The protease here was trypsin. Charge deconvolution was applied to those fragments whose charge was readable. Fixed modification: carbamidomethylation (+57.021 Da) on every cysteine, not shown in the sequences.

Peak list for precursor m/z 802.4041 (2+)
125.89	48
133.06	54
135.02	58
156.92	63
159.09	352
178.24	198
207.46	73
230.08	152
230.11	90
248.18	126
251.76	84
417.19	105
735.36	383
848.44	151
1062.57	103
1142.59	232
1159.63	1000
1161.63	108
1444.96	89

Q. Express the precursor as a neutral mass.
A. 1602.794 Da, the result of (m/z minus 1.00728) times 2.

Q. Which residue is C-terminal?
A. N = asparagine.

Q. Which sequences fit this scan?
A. GSNWPTLLWYRPN
ID confidence: 0.99

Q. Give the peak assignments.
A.
1159.63: y9+
735.36: y5+
159.09: imm(W)
1142.59: y9-NH3+
848.44: y6+
1062.57: y8+
230.11: y2+
133.06: y1+

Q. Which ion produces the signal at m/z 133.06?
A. m/z 133.06 is identified as y1+, representing the last residue (N), charge 1+.

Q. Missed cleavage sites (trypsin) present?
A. It has none.

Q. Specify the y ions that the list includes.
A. y1, y2, y5, y6, y8 and y9.